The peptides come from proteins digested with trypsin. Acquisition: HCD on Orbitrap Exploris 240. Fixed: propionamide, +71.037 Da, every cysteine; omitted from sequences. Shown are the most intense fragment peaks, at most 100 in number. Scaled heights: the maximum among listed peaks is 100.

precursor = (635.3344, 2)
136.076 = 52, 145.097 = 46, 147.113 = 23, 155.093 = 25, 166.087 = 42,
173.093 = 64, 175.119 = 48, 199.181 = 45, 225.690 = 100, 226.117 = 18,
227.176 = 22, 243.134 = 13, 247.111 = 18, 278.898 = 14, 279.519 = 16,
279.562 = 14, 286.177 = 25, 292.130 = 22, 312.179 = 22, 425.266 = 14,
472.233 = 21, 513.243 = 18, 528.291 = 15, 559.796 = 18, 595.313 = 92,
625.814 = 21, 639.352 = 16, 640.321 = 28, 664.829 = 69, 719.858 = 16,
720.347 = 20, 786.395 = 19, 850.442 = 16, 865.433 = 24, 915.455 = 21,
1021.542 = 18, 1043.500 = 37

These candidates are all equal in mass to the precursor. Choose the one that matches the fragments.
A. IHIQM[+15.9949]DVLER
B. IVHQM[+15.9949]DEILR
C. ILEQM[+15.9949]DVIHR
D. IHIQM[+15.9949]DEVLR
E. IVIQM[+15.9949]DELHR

Answer: C, ILEQM[+15.9949]DVIHR. Compare the matched b and y ions: 1 for A, 1 for B, 6 for C, 1 for D and 3 for E.

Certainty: 99%
Interpreted peaks:
mz,ion
175.119,y1
199.181,a2
227.176,b2
312.179,y2
425.266,y3
513.243,y8-H2O++
786.395,y6
1043.500,y8